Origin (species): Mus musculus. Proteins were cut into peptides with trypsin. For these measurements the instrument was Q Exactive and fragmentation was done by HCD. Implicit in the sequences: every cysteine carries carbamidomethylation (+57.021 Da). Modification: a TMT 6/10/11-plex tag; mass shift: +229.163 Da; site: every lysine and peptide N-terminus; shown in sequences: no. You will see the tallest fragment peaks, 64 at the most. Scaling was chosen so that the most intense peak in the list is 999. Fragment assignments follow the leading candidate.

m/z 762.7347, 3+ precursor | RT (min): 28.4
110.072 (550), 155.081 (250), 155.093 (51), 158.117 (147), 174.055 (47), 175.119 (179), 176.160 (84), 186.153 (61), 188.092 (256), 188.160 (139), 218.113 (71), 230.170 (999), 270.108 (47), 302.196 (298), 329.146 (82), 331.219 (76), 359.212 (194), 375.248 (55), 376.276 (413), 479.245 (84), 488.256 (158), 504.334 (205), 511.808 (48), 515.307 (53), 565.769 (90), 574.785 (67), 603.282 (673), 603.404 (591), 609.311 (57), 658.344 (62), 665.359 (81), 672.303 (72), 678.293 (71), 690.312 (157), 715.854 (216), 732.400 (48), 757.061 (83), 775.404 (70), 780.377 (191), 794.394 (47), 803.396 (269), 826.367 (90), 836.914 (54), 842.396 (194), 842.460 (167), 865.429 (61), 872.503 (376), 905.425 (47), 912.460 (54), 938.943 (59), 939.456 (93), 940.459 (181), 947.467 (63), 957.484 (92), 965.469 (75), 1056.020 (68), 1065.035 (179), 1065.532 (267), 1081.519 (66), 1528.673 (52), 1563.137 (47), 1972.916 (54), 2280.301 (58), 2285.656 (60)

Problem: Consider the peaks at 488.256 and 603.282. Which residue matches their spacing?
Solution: A residue mass of 115.027, that of aspartate (D), matches the observed gap of 115.026.

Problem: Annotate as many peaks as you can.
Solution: 376.28 = y1 +K | 504.33 = y2 +Q | 603.40 = y3 +V | 872.50 = y6 +PGD | 842.46 = y12++ | 359.21 = b1 +E | 488.26 = b2 +E | 603.28 = b3 +D | 690.31 = b4 +S | 803.40 = b5 +L | 940.46 = b6 +H | 565.77 = b7++ +W(kyn) | 842.40 = b12++ | 665.36 = y9-NH3++ | 672.30 = b4-H2O | 331.22 = a1 | 775.40 = a5 | 912.46 = a6 | 757.06 = parent-NH3+++ | 155.08 = PG internal | 270.11 = PGD internal | 110.07 = immonium H | 230.17 = tag ion

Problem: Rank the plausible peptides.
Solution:
- EEDSLHW(kyn)QRPGDVQK: 0.90

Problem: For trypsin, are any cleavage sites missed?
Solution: There are none.

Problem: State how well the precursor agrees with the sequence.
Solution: Computed m/z 762.7341, giving +0.7 ppm error.

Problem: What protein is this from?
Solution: Pregnancy zone protein (Pzp, Q61838), residues 1189 to 1203.

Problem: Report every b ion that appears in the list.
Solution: b1, b2, b3, b4, b5, b6, b7 and b12.